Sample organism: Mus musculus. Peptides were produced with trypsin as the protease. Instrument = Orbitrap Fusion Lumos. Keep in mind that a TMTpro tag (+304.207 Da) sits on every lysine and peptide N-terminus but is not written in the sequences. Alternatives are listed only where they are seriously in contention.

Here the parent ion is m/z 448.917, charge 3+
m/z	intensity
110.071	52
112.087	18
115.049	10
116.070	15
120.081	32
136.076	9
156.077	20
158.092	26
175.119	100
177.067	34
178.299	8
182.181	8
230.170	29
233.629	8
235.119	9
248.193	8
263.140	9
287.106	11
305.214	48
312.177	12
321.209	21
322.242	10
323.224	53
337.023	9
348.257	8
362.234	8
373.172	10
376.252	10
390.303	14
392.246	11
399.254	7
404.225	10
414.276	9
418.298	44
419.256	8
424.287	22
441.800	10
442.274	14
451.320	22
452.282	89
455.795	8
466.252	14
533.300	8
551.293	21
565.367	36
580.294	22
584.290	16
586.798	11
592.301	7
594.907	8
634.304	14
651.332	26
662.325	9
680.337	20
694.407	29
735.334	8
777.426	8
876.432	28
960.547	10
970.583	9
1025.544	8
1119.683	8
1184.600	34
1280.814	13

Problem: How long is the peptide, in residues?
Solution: A total of 9 residues.

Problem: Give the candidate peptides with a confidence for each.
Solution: FLEANGPHR, very strong, 99%

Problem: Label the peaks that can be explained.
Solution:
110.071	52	Imm-H
112.087	18	Imm-R-NH3
115.049	10	n/a
116.070	15	n/a
120.081	32	Imm-F
136.076	9	n/a
156.077	20	n/a
158.092	26	y1-NH3
175.119	100	y1
177.067	34	n/a
178.299	8	n/a
182.181	8	n/a
230.170	29	n/a
233.629	8	y4++
235.119	9	internal PH
248.193	8	n/a
263.140	9	n/a
287.106	11	n/a
305.214	48	cleaved tag
312.177	12	y2
321.209	21	n/a
322.242	10	n/a
323.224	53	n/a
337.023	9	n/a
348.257	8	n/a
362.234	8	n/a
373.172	10	n/a
376.252	10	n/a
390.303	14	n/a
392.246	11	n/a
399.254	7	n/a
404.225	10	n/a
414.276	9	n/a
418.298	44	n/a
419.256	8	n/a
424.287	22	a1
441.800	10	n/a
442.274	14	n/a
451.320	22	n/a
452.282	89	b1
455.795	8	n/a
466.252	14	y4
533.300	8	n/a
551.293	21	n/a
565.367	36	b2
580.294	22	y5
584.290	16	n/a
586.798	11	n/a
592.301	7	n/a
594.907	8	n/a
634.304	14	y6-NH3
651.332	26	y6
662.325	9	n/a
680.337	20	n/a
694.407	29	b3
735.334	8	n/a
777.426	8	n/a
876.432	28	y8-NH3
960.547	10	n/a
970.583	9	n/a
1025.544	8	n/a
1119.683	8	n/a
1184.600	34	n/a
1280.814	13	n/a

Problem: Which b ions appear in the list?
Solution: b1, b2 and b3.

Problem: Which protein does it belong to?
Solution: Z-DNA-binding protein 1 (Zbp1, Q9QY24), residues 97 to 105.

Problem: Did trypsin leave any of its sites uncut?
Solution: Zero missed sites.

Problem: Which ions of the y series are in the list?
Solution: y1, y2, y4, y5 and y6.